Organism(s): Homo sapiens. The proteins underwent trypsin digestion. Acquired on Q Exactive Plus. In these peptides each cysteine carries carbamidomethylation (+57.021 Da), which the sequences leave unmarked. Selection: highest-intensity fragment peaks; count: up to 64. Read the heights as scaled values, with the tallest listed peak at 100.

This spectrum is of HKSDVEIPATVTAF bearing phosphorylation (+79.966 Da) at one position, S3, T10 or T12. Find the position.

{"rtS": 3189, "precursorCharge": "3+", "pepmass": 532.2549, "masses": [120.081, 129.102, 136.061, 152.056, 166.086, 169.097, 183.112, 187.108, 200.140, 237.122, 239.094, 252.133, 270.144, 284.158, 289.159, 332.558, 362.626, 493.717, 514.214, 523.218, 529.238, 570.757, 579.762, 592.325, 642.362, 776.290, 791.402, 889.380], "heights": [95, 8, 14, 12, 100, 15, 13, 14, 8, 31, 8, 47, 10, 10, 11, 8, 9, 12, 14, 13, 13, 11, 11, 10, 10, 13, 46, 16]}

The observation of b(9)++ at 529.238, b(6) at 776.290 and b(7) at 889.380 is consistent with S3 and inconsistent with T10. Compatible with b(9)++ at 529.238, b(6) at 776.290 and b(7) at 889.380: S3. Not compatible: T12. HKS(ph)DVEIPATVTAF, modified at S3.

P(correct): 0.99
Peak annotations:
- Imm-F, 120.081
- y(1), 166.086
- internal-PA, 169.097
- y(2), 237.122
- internal-PAT-H2O, 252.133
- internal-PAT, 270.144
- b(8)++, 493.717
- b(9)++, 529.238
- b(10)-H2O++, 570.757
- b(10)++, 579.762
- b(6), 776.290
- b(7)-H3PO4, 791.402
- b(7), 889.380